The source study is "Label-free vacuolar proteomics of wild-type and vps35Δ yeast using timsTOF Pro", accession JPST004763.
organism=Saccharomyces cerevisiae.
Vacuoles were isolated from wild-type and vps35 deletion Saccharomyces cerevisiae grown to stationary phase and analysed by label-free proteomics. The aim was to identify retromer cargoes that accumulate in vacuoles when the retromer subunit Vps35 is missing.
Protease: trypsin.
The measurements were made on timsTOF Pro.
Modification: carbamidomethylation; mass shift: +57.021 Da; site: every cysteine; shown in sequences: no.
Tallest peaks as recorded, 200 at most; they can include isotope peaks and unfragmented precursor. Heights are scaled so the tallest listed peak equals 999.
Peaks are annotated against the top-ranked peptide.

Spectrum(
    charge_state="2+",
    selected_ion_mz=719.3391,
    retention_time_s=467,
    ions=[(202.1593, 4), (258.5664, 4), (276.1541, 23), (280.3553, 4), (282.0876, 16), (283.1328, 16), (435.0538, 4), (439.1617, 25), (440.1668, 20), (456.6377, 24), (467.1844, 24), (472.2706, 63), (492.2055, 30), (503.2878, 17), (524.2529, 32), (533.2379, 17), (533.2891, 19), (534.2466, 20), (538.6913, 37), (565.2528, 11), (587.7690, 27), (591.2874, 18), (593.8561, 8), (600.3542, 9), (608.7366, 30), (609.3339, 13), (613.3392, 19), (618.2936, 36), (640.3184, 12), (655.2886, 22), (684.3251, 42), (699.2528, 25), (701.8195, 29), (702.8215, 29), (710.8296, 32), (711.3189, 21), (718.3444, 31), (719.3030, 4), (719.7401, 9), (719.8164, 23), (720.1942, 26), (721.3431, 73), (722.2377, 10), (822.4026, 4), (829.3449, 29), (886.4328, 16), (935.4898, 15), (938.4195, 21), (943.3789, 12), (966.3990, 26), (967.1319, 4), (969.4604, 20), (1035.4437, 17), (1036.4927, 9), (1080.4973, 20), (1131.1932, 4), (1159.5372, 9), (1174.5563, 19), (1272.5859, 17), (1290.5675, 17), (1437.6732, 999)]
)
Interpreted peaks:
276.1541,y2
472.2706,y4
609.3339,y5
886.4328,y7
439.1617,b4
829.3449,b7
966.3990,b8
710.8296,precursor-17(2+)
1437.6732,precursor
Possible peptides:
1. AHDDLYNHPVEK (high)
Mods: none
Calculated mass: 1436.6684 Da
Explained intensity: 55%
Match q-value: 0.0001
Organism: Saccharomyces cerevisiae
Measured neutral mass: 1436.664 Da